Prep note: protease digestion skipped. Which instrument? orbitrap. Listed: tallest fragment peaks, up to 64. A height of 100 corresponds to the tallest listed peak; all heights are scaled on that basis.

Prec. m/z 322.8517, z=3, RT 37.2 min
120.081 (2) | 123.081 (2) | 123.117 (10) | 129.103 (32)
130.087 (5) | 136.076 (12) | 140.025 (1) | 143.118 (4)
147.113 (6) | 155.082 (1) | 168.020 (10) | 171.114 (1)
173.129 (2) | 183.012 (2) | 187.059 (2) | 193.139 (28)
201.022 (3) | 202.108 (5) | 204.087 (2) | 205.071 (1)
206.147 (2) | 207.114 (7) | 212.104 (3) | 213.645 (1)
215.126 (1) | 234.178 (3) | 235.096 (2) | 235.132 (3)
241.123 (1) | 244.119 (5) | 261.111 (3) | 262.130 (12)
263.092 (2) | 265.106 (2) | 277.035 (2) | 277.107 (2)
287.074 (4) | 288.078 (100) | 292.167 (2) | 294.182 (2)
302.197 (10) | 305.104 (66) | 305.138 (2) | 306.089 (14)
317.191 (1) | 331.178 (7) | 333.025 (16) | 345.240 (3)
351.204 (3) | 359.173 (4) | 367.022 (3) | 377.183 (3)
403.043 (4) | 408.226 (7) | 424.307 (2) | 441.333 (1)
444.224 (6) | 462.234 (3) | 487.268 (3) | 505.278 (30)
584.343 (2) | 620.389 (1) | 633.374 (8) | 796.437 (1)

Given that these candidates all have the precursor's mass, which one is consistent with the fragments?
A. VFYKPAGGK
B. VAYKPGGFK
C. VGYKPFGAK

Answer: B

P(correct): 0.99
Ions assigned: 120.081: F immonium, 129.103: y1-H2O+, 130.087: y1-NH3+, 136.076: Y immonium, 143.118: a2+, 147.113: y1+, 171.114: b2+, 294.182: y2+, 317.191: y6++, 351.204: y3+, 408.226: y4+, 505.278: y5+, 633.374: y6+, 796.437: y7+